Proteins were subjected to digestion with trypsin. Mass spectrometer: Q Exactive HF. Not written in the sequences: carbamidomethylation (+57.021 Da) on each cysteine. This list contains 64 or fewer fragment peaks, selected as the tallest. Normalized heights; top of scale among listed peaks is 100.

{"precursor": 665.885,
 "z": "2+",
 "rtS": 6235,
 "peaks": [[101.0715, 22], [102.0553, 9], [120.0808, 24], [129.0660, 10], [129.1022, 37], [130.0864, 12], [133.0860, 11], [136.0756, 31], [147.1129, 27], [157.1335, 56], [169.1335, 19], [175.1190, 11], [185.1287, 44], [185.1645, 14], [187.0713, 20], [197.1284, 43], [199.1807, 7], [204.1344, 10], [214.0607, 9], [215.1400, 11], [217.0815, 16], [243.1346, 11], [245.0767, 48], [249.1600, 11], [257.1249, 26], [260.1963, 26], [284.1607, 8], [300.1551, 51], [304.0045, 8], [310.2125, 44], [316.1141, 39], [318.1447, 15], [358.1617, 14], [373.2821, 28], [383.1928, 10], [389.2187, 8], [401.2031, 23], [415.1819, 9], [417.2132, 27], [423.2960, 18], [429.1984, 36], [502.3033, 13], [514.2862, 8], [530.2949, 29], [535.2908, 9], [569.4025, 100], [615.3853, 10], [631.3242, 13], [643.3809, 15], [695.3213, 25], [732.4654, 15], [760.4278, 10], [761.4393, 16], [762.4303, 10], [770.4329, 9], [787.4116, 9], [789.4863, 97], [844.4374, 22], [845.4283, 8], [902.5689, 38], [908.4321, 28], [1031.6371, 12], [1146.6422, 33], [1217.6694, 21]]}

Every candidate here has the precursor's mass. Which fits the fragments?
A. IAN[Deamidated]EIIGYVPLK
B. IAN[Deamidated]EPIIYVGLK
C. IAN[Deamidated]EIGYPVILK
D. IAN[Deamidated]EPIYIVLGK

Best fit: C
The matched b and y ions number 9 for A, 8 for B, 12 for C and 8 for D.

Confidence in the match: 99%
Ion assignments: imm(E) 102.0553 | y1-H2O 129.1022 | y1-NH3 130.0864 | imm(Y) 136.0756 | y1 147.1129 | a2 157.1335 | internal PV-CO 169.1335 | b2 185.1287 | internal AN[Deamidated] 187.0713 | internal PV 197.1284 | internal EI-CO 215.1400 | internal N[Deamidated]E-CO 217.0815 | internal EI 243.1346 | internal N[Deamidated]E 245.0767 | y2 260.1963 | b3 300.1551 | internal PVI 310.2125 | internal AN[Deamidated]E 316.1141 | internal GYP 318.1447 | internal N[Deamidated]EI 358.1617 | y3 373.2821 | a4 401.2031 | internal N[Deamidated]EIG 415.1819 | internal GYPV 417.2132 | internal PVIL 423.2960 | b4 429.1984 | y5 569.4025 | y6 732.4654 | y7 789.4863 | y8 902.5689 | y10 1146.6422 | y11 1217.6694